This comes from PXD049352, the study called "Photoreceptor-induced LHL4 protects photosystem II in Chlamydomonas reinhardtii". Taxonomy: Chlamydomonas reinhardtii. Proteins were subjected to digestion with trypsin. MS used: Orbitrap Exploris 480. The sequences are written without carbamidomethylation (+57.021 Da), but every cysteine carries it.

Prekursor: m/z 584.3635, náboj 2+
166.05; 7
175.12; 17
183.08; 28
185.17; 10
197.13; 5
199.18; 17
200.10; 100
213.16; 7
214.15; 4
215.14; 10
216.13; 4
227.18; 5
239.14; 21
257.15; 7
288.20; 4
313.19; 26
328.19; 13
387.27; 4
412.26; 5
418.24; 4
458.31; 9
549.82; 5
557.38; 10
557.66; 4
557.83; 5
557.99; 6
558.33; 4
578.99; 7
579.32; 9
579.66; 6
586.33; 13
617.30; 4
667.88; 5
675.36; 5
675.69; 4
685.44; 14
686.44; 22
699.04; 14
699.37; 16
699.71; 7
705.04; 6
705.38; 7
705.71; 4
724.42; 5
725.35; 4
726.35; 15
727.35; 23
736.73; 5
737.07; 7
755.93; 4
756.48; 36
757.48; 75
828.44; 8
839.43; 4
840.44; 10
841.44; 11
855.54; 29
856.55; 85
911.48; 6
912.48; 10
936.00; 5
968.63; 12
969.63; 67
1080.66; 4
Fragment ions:
200.10 b2
756.48 y7
855.54 y8
183.08 b2-NH3
313.19 b3
175.12 y1
685.44 y6
968.63 y9
557.38 y5
458.31 y4
412.26 b4
288.20 y2
387.27 y3
Assignment: AQIVAQVAVIR
Assignment confidence: secure, 99%
Monoisotopic mass: 1166.7135 Da; Explained intensity: 32%; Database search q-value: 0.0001; Observed mass: 1166.712 Da